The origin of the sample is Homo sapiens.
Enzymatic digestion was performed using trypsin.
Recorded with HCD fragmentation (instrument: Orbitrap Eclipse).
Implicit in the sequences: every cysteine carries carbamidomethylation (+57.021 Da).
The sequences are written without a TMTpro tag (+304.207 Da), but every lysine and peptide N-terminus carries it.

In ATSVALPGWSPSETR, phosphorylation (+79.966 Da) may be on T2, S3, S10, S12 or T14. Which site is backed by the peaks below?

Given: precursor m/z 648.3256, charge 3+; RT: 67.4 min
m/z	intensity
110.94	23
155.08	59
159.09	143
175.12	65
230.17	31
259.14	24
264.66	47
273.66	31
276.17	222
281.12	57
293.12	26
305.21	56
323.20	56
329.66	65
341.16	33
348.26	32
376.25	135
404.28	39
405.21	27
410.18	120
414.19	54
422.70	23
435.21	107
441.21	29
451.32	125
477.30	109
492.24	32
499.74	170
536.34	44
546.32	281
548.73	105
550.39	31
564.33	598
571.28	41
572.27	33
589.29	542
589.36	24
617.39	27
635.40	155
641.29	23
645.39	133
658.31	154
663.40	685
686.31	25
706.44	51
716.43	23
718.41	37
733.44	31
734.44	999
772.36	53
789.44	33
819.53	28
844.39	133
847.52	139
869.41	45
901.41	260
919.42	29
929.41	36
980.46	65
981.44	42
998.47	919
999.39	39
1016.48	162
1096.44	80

With the modification on S10 there is a fit to y4 at 492.24 and y5 at 589.29; with it on S12 there is not. Placement on S10 fits y2 at 276.17, y4 at 492.24 and y5 at 589.29; placement on T14 does not. For b3 at 564.33, b4 at 663.40 and b5 at 734.44, S10 gives a match and placement on S3 gives none. So it is S10: ATSVALPGWS(ph)PSETR.

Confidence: very high
Ions assigned: 175.12 y1 +R | 276.17 y2 +T | 405.21 y3 +E | 492.24 y4 +S | 589.29 y5 +P | 999.39 y8 +GWS(ph) | 1096.44 y9 +P | 548.73 y9(2+) | 376.25 b1 +A | 477.30 b2 +T | 564.33 b3 +S | 663.40 b4 +V | 734.44 b5 +A | 847.52 b6 +L | 259.14 y2-NH3 | 571.28 y5-H2O | 572.27 y5-NH3 | 658.31 y6-H3PO4 | 329.66 y6-H3PO4(2+) | 844.39 y7-H3PO4 | 422.70 y7-H3PO4(2+) | 901.41 y8-H3PO4 | 998.47 y9-H3PO4 | 499.74 y9-H3PO4(2+) | 546.32 b3-H2O | 645.39 b4-H2O | 716.43 b5-H2O | 348.26 a1 | 536.34 a3 | 635.40 a4 | 706.44 a5 | 819.53 a6 | 155.08 internal-PG | 341.16 internal-PGW | 159.09 Imm-W | 305.21 intact tag